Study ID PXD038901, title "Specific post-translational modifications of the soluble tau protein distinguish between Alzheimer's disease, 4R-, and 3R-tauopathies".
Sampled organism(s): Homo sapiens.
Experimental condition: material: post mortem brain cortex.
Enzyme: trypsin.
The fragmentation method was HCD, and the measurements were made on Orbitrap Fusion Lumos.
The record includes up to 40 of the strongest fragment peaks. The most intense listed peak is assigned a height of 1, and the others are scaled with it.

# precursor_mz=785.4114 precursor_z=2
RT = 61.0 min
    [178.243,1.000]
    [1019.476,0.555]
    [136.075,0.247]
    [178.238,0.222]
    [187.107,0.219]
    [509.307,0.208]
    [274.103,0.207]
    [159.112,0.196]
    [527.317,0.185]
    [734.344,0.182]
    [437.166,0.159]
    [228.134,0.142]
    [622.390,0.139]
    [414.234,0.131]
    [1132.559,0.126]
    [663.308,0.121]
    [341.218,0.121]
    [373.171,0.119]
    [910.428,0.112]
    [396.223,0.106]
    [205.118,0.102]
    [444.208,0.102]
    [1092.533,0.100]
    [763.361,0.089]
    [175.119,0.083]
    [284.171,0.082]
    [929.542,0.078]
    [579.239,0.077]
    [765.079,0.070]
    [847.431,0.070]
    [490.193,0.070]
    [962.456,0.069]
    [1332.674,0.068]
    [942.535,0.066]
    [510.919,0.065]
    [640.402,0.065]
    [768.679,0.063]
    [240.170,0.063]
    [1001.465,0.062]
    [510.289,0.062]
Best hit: SVINLLFAAYTGDVS (probable)
Modified residues: none | Formula: C72H112N16O23 | Calculated monoisotopic mass: 1568.8086 Da | Precursor mass error: -0.2 ppm | Share of listed intensity explained: 39% | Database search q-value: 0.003 | Source protein: Glutaminase kidney isoform, mitochondrial (GLS, O94925) | Residues: 553-567 | Measured neutral mass: 1568.808 Da | Stretches of unproven order: S1-V2, I3-N4, F7-A9, Y10-D13, V14-S15
Fragment matches:
  205.118 y2
  187.107 b2
  414.234 b4
  527.317 b5
  640.402 b6
  929.542 b9
  396.223 b4-H2O
  509.307 b5-H2O
  510.289 b5-NH3
  622.390 b6-H2O
  159.112 a2
  274.103 internal TGD
  341.218 internal INL
  373.171 internal TGDV
  437.166 internal YTGD
  136.075 Imm-Y